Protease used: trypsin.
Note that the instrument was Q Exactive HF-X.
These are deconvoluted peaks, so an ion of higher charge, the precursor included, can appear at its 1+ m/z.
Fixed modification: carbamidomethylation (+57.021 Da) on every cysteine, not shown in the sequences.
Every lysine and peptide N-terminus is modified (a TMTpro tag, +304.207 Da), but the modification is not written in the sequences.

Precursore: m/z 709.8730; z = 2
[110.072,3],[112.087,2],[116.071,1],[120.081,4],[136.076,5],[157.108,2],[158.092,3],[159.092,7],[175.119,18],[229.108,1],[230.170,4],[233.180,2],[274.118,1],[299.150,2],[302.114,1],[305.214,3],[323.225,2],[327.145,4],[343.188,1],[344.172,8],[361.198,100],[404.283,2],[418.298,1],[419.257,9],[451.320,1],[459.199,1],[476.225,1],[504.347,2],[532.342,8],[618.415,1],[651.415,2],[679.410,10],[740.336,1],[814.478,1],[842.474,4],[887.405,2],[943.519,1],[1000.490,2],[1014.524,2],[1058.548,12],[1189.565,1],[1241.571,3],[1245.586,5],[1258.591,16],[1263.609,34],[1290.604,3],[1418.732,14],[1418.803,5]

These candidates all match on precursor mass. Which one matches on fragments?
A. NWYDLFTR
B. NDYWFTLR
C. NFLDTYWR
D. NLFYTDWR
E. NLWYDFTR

D
b and y ion matches: 3 for A, 3 for B, 7 for C, 12 for D and 5 for E.

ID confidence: 99%
Peak annotations: 175.119 is y1 +R; 361.198 is y2 +W; 476.225 is y3 +D; 740.336 is y5 +YT; 887.405 is y6 +F; 1000.490 is y7 +L; 419.257 is b1 +N; 532.342 is b2 +L; 679.410 is b3 +F; 842.474 is b4 +Y; 943.519 is b5 +T; 1058.548 is b6 +D; 157.108 is y1-H2O; 158.092 is y1-NH3; 343.188 is y2-H2O; 344.172 is y2-NH3; 459.199 is y3-NH3; 504.347 is a2; 651.415 is a3; 814.478 is a4; 1418.732 is prec; 274.118 is int. DW-CO; 302.114 is int. DW; 112.087 is immonium R-NH3; 120.081 is immonium F; 136.076 is immonium Y; 159.092 is immonium W; 305.214 is intact tag